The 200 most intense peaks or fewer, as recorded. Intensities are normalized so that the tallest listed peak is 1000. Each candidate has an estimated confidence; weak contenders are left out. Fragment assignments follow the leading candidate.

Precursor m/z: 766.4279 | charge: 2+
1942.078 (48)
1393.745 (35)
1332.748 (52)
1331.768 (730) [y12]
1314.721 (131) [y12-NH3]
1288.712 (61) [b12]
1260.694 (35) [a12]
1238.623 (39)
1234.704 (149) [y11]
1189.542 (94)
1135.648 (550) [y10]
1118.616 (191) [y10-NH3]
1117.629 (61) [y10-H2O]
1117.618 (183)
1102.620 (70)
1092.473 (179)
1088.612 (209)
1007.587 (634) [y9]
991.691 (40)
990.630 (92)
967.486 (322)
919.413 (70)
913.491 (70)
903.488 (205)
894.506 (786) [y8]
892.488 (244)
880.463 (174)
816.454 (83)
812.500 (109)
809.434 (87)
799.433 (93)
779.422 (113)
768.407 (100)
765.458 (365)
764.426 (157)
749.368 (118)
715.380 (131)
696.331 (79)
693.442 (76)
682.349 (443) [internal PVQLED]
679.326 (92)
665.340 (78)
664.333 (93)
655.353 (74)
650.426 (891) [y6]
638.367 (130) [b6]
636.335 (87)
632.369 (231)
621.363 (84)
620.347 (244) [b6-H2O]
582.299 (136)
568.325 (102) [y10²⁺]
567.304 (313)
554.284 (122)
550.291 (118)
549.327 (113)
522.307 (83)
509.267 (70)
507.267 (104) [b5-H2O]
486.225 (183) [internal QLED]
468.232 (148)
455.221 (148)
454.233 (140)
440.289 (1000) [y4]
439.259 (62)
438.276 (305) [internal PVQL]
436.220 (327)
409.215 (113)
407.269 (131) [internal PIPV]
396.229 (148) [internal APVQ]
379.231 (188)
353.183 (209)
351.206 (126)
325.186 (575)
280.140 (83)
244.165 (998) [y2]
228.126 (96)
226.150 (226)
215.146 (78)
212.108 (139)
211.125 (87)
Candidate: EAPVQLEDPIPVPK - 99%
Modified residues: none
Precursor mass error: +7.8 ppm
Matched intensity: 50%
Cleavages seen: 8 of 13
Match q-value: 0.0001
Protein match: Protein LYRIC isoform X1 (mtdh.L, A0A1L8FZL5)
Taxon: Xenopus laevis
Observed mass: 1530.841 Da

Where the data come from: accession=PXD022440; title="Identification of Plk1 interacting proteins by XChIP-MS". The sample under study is from Xenopus laevis. Recorded for this sample: material: chromatin immunoprecipitate from sperm nuclei replicated in egg extract; extract: formaldehyde cross-linked chromatin immunoprecipitation, in-gel tryptic digest. The protease here was trypsin. Mass spectrometer used: TripleTOF 4600.